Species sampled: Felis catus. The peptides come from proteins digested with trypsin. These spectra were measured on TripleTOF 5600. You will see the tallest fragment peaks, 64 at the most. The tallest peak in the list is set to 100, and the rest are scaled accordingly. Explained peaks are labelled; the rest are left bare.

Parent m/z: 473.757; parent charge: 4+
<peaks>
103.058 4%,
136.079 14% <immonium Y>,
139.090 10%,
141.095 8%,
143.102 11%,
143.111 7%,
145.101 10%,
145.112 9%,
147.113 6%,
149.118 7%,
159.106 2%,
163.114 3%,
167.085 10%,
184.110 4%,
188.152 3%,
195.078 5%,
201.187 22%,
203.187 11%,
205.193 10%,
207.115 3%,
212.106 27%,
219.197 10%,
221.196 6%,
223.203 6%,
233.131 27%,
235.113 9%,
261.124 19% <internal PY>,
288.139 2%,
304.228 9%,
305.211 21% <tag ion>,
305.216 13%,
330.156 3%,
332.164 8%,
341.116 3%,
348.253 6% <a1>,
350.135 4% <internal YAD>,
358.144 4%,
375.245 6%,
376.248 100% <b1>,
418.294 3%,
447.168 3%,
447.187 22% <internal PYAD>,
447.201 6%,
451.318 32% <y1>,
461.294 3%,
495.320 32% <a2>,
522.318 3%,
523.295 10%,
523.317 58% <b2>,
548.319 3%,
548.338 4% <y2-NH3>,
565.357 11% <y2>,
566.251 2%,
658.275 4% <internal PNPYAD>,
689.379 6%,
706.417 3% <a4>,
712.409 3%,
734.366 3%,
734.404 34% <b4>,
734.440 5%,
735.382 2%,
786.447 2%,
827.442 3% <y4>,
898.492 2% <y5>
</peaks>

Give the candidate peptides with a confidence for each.
(+304.21)-AFPNPYADFNK(+304.21)
Estimated confidence: 0.99

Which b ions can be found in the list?
b1, b2 and b4.

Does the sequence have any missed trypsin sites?
Missed sites: 0.

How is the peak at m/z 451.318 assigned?
The peak at m/z 451.318 comes from y1, that is, the last residue (K), charge 1+.

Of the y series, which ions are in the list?
y1, y2, y4 and y5.